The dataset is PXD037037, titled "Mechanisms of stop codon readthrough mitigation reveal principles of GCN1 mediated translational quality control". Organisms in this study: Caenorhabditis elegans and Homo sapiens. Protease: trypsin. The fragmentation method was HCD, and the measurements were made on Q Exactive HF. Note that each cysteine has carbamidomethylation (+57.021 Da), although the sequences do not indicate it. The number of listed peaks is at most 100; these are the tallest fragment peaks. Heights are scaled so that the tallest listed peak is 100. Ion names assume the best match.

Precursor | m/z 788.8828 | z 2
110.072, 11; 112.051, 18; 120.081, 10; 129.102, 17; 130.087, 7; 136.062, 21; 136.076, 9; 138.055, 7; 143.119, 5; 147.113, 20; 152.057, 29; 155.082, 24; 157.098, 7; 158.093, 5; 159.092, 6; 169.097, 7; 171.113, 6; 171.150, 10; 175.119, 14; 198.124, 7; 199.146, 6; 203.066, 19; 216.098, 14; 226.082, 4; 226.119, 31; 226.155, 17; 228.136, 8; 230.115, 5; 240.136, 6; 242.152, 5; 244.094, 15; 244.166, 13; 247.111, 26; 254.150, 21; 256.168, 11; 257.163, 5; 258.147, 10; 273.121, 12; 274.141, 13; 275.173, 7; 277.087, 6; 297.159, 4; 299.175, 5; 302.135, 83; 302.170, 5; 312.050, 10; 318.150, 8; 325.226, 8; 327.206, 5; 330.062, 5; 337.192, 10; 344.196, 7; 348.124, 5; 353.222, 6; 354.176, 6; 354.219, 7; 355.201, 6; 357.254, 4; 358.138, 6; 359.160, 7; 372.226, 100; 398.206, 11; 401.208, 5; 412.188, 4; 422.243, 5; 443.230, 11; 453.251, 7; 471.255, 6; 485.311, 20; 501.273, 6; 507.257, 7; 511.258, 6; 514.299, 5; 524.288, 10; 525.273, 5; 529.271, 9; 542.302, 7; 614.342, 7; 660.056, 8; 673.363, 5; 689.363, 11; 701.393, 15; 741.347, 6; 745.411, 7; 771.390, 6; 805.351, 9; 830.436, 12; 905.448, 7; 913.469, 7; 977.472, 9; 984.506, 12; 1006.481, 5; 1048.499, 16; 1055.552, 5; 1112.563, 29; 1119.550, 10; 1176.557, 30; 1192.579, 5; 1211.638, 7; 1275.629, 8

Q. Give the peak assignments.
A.
mz,ion
147.113,y1+
275.173,y2+
372.226,y3+
485.311,y4+
614.342,y5+
701.393,y6+
830.436,y7+
977.472,y8+
1048.499,y9+
1119.550,y10+
1176.557,y11+
1275.629,y12+
203.066,b2+
302.135,b3+
401.208,b4+
529.271,b6+
129.102,y1-H2O+
130.087,y1-NH3+
257.163,y2-H2O+
258.147,y2-NH3+
355.201,y3-NH3+
913.469,y8-CH4SO+
984.506,y9-CH4SO+
1112.563,y11-CH4SO+
1211.638,y12-CH4SO+
511.258,b6-H2O+
274.141,a3+
501.273,a6+
228.136,internal-VGA
256.168,internal-VVG
299.175,internal-VGAA
327.206,internal-VVGA
348.124,internal-AM[+15.9949]E

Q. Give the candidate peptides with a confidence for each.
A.
- SDVVGAAM[+15.9949]ESELPQK | secure

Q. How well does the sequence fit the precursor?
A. Referenced to the computed m/z of 788.8798, the error is +3.8 ppm.

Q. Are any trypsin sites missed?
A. Zero.